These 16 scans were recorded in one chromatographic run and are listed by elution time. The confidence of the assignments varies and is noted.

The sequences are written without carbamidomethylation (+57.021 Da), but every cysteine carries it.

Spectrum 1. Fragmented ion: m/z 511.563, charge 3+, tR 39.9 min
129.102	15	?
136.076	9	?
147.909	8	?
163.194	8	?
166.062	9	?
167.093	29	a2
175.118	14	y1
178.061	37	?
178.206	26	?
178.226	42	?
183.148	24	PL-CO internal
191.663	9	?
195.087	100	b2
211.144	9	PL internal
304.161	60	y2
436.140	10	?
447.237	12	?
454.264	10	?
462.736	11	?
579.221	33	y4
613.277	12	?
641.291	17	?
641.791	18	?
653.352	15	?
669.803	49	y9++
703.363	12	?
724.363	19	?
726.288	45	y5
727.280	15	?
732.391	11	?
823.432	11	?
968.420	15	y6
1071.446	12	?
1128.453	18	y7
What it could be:
1) GHPLCK[GG]FCDER: very high, 99%
Intensity explained: 53%
Bonds covered: 7 of 10
Protein match: E3 ubiquitin-protein ligase ZNF598 (ZNF598, Q86UK7)
Order taken from the database: G1-H2, P3-L4, C8-D9

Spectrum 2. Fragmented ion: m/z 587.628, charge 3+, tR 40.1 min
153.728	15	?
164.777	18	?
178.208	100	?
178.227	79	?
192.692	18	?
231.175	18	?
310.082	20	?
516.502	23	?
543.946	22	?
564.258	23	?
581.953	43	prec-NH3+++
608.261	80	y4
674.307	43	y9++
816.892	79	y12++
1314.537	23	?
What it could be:
1) KSVVHCSK[GG]IWSCR: high, 90%
Intensity explained: 40%
Bonds covered: 3 of 12
Protein match: E3 ubiquitin-protein ligase RNF213 (RNF213, Q63HN8)
Order taken from the database: S2-V4, H5-I9, W10-R13

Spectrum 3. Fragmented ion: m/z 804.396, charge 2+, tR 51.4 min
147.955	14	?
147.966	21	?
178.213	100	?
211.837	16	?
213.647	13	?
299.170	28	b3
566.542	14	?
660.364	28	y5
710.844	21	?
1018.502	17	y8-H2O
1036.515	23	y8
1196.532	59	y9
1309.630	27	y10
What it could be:
1) VAQLCDFNPK[GG]SSK: moderate, 80%
2) VAQLCDFNPKSSK[GG]: very low, 10%
Protein match: Clathrin light chain B (CLTB, P09497)

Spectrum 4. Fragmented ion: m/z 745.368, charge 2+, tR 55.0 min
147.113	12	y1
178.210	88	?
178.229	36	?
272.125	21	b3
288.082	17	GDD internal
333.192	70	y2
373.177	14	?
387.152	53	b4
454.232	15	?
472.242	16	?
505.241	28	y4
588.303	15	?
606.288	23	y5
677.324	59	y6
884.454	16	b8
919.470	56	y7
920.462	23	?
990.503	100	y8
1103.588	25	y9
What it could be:
1) VGDDIAK[GG]ATGDWK: very high, 99%
Intensity explained: 70%
Bonds covered: 9 of 12
Protein match: Large ribosomal subunit protein uL11 (RPL12, P30050)
Order taken from the database: V1-D3, G10-D11

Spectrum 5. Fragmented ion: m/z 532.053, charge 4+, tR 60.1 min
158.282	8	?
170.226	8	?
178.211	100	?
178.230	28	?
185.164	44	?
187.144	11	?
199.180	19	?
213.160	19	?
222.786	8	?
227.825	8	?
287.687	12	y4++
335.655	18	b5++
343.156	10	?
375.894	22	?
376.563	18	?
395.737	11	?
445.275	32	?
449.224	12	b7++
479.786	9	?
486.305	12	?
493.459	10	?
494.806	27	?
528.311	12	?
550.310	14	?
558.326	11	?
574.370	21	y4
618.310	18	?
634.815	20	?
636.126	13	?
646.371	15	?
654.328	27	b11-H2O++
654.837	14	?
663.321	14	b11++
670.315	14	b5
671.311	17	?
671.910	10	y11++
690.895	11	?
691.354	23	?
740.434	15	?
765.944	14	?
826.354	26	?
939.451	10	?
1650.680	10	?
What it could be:
1) RDFNHINVELSLLGK[GG]KK: low, 50%
2) RDFNHINVELSLLGKK[GG]K: very low, 25%
3) RDFNHINVELSLLGKKK[GG]: very low, 10%
Protein match: Large ribosomal subunit protein uL6 (RPL9, P32969)

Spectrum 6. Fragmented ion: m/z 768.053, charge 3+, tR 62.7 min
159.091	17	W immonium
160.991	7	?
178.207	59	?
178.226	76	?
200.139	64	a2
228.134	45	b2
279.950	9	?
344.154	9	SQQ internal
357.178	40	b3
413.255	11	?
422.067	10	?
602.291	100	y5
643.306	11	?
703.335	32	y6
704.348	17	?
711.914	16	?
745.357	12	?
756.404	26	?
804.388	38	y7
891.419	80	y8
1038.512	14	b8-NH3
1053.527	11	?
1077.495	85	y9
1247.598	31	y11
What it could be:
1) NLEISQQK[GG]GIWSTTPSNER: high, 90%
Intensity explained: 68%
Bonds covered: 8 of 18
Protein match: 3'-5' RNA helicase YTHDC2 (YTHDC2, Q9H6S0)
Order taken from the database: N1-L2, I4-K8, G9-I10, P15-R19

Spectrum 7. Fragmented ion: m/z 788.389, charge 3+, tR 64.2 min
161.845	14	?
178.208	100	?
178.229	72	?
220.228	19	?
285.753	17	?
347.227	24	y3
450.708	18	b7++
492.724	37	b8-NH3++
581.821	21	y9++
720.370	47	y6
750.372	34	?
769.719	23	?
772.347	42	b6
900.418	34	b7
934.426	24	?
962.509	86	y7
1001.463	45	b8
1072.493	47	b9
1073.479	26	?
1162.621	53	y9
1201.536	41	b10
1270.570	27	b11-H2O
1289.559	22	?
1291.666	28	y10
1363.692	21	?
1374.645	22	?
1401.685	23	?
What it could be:
1) ELRDEEQTAESIK[GG]NQMTVK: high, 90%
Intensity explained: 57%
Bonds covered: 8 of 18
Protein match: DNA replication licensing factor MCM6 (MCM6, Q14566)
Order taken from the database: E1-E6, S11-I12, N14-M16, T17-K19

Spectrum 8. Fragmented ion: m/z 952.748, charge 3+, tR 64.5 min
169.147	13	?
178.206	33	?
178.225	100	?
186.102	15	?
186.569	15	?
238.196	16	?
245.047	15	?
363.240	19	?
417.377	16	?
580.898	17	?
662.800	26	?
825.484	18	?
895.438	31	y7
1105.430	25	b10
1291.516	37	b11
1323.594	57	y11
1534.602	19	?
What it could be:
1) CFHCGGGLTDWK[GG]PSEDPWEQHAK: low, 60%

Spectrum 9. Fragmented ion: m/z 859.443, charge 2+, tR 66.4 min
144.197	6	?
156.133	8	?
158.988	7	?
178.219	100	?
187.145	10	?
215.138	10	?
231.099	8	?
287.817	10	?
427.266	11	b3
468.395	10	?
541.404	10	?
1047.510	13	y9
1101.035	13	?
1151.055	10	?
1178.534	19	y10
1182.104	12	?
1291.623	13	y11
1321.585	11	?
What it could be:
1) IAK[GG]LMADVVEEETR: low, 60%

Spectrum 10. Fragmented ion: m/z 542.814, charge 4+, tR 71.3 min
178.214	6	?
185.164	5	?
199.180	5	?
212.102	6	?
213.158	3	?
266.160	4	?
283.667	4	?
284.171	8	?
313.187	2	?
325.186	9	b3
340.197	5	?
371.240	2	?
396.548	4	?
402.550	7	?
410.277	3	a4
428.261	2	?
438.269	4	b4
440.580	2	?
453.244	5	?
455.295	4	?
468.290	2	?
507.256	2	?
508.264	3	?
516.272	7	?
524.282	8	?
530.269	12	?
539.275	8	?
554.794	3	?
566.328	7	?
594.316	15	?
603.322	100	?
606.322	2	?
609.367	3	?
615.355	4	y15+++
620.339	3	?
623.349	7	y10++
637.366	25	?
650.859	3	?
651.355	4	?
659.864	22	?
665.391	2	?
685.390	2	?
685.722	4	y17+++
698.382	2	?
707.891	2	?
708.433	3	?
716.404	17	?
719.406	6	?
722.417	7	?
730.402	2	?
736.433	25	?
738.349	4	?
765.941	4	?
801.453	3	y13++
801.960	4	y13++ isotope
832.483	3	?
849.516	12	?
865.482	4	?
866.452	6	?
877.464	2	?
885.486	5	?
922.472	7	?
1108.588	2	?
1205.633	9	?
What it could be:
1) LPNLESLRPRSQLM[Oxidation]LTRK: high, 90%
Intensity explained: 8%
Bonds covered: 5 of 17
Protein match: KAT8 regulatory NSL complex subunit 1 (KANSL1, Q7Z3B3)
Order taken from the database: P2-N3, S6-R8, P9-K18

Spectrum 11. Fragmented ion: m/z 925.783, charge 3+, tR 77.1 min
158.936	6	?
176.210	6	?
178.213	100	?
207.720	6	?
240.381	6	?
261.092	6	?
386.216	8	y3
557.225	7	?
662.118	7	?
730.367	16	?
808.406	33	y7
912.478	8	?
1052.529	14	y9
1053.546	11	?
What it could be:
1) QLK[GG]DNTCVVEFQFMLPTSHPNR: low, 60%

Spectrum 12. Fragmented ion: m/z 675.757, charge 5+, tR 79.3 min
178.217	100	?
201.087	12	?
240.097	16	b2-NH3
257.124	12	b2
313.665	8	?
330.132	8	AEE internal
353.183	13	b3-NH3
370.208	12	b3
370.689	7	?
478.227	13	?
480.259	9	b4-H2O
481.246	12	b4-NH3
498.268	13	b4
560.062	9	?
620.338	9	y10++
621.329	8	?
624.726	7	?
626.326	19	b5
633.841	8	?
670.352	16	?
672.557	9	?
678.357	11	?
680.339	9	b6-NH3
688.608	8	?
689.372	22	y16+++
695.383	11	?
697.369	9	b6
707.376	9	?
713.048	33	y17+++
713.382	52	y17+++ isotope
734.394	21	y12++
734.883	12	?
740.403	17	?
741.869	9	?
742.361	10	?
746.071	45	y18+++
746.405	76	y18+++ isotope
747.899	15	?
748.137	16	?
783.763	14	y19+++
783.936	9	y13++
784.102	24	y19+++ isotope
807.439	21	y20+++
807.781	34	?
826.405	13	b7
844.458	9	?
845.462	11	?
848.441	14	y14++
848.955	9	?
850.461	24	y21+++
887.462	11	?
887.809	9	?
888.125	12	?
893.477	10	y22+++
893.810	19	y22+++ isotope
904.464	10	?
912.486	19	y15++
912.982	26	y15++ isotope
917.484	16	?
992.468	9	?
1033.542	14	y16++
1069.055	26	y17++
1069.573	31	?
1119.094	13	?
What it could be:
1) QQLQQAEEALVAK[GG]QEVIDKLKEEAEQHK: very high, 99%
Intensity explained: 56%
Bonds covered: 16 of 27
Protein match: NF-kappa-B essential modulator (IKBKG, Q9Y6K9)
Order taken from the database: I17-D18, K19-K28

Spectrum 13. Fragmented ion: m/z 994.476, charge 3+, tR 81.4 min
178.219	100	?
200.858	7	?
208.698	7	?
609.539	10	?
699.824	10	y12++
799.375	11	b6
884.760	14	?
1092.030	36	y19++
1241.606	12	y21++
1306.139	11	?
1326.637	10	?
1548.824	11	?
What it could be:
1) [Gln->pyro-Glu]-QM[Oxidation]LQGK[GG]PLADTMRPDTLQDYFGQSK: low, 60%

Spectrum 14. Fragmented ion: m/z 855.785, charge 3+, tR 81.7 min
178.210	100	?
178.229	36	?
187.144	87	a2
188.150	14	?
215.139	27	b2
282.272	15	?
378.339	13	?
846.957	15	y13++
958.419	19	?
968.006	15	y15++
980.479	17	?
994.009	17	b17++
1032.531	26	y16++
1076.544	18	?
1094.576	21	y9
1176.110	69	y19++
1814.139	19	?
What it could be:
1) TISSLEEIVEK[GG]QGDTIEYLKR: high, 85%
Intensity explained: 53%
Bonds covered: 6 of 20
Protein match: Transmembrane protein 192 (TMEM192, Q8IY95)
Order taken from the database: T1-I2, S3-L5, E7-I8, V9-Q12, G13-E17, Y18-R21

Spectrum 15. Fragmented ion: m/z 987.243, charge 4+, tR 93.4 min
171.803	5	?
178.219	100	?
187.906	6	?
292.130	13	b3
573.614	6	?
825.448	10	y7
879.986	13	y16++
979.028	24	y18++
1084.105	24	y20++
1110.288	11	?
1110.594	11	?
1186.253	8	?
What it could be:
1) SGFVFDYEYDWAGK[GG]PLPTPIGTVHTDLPSQPQLR: low, 60%

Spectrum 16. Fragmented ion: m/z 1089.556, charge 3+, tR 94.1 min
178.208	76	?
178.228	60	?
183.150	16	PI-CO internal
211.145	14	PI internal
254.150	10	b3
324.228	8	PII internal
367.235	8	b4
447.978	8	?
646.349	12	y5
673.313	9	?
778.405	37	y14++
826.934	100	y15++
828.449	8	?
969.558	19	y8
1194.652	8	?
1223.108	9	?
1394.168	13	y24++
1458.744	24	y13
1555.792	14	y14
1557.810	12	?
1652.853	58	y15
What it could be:
1) GVPIIFADELDDSK[GG]PPPSSSMPLILQEEK: high, 90%
Intensity explained: 64%
Bonds covered: 8 of 28
Protein match: Dystroglycan 1 (DAG1, Q14118)
Order taken from the database: G1-P3, F6-K14, P17-M21, P22-I24, L25-K29

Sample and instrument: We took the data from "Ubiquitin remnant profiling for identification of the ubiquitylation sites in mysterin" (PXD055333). The specimen is from Homo sapiens. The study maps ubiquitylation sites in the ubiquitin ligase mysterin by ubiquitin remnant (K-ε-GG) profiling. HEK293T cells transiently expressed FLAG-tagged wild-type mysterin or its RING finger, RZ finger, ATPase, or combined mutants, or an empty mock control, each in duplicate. The sample: strain: HEK293T; material: cells; genotype: mysterin wild type overexpression; extract: K-ε-GG ubiquitin remnant peptide enrichment. Proteolysis was carried out with trypsin. Fragmentation was carried out by HCD, with Orbitrap Fusion Lumos as the instrument.